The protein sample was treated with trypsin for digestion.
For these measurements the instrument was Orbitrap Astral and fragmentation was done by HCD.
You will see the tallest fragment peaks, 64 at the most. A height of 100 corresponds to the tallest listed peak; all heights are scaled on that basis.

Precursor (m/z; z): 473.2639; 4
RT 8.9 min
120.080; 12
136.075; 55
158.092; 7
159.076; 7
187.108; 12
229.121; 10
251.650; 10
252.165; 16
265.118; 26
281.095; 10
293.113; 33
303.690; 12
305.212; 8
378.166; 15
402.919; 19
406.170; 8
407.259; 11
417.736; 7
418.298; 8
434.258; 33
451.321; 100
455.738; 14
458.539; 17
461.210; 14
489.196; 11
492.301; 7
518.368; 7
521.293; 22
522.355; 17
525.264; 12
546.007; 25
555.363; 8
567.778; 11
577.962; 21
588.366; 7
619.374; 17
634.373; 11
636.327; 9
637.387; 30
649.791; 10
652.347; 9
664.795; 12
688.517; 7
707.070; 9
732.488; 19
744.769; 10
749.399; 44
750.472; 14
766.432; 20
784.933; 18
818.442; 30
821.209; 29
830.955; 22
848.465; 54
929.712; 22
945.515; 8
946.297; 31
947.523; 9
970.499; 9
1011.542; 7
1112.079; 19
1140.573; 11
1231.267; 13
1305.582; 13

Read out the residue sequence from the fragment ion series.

The precursor m/z of 473.2639 at charge 4+ translates to a neutral mass of 1889.026 Da.

y series, C-terminal end first, starting from the mass of water plus a proton (19.018):
y1 451.321: +432.303 = K(+304.21)
y2 522.355: +71.034 = A
y3 637.387: +115.032 = D
y4 750.472: +113.085 = L/I
Intact peptide (MH+) less the final y ion: 1139.56 = a gap, not read here

b series, N-terminal end first, starting from the mass of a proton (1.007):
b1 434.258: +433.251 = E with the terminal +304.21
b2 521.293: +87.035 = S
b3 634.373: +113.080 = L/I
b4 749.399: +115.026 = D
b5 848.465: +99.066 = V
b6 1011.542: +163.077 = Y
b7 1140.573: +129.031 = E

Matched peptide: [+304.2071]-ESLDVYELDAK[+304.2071]. Calculated mass: 1889.028 Da. Note that the steps do not separate L from I.

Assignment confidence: 0.99
Annotation: y1+ (451.321); y2+ (522.355); y3+ (637.387); y4+ (750.472); b1+ (434.258); b2+ (521.293); b3+ (634.373); b4+ (749.399); b5+ (848.465); b6+ (1011.542); b7+ (1140.573); y3-H2O+ (619.374); DVY internal (378.166); Imm-Y (136.075)